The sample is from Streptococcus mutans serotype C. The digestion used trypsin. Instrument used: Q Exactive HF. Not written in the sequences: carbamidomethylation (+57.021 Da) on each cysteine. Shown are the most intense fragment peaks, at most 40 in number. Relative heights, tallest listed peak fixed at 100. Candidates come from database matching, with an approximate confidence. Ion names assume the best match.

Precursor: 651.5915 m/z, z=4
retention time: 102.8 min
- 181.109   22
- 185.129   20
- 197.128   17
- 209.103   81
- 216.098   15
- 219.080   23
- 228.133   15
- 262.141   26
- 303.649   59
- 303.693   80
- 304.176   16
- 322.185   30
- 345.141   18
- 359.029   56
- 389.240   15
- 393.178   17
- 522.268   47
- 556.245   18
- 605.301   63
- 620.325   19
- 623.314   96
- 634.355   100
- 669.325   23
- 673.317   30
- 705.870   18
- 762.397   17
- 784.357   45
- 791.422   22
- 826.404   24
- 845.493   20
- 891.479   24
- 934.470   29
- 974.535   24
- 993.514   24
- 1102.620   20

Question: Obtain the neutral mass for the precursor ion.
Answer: It is 2602.337 Da, since (m/z − 1.00728) × 4 gives that value.

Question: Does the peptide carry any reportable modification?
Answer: No modification to report.

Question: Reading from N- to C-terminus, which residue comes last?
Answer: That is lysine (K).

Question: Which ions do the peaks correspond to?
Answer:
mz,ion
262.141,y2+
393.178,y3+
556.245,y4+
669.325,y5+
784.357,y6+
705.870,y11++
762.397,y12++
934.470,y15++
209.103,b2+
322.185,b3+
522.268,b5+
623.314,b6+
304.176,b3-H2O+
605.301,b6-H2O+
181.109,a2+
185.129,AI internal
216.098,SQ internal
345.141,SQE internal

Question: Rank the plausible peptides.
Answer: HAIAETLSQEIKQELKDLYMDK
Confidence: high

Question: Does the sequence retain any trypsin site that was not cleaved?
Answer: Yes: after K12 and K16 (2 in all).

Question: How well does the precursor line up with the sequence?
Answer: The calculated value is m/z 651.5901, and the resulting error is +2.2 ppm.